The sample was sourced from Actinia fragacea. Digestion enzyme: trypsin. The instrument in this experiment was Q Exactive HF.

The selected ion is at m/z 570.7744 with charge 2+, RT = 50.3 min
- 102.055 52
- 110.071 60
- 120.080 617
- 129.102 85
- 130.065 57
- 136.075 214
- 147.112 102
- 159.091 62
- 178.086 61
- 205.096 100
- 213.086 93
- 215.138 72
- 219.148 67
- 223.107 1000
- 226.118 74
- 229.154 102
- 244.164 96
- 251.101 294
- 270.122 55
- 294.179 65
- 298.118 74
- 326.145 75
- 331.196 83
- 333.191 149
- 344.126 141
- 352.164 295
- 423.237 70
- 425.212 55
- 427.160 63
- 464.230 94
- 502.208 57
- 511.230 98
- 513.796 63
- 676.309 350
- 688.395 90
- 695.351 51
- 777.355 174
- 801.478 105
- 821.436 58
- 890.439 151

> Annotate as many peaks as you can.
147.11 [y1], 333.19 [y2], 464.23 [y3], 676.31 [y5], 777.36 [y6], 890.44 [y7], 251.10 [b2], 129.10 [y1-H2O], 223.11 [a2], 213.09 [int. PD], 215.14 [int. LT], 344.13 [int. PDM], 136.08 [immonium Y], 159.09 [immonium W]

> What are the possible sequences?
SYLTPDMWK, 99%

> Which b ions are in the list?
b2.

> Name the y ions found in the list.
y1, y2, y3, y5, y6 and y7.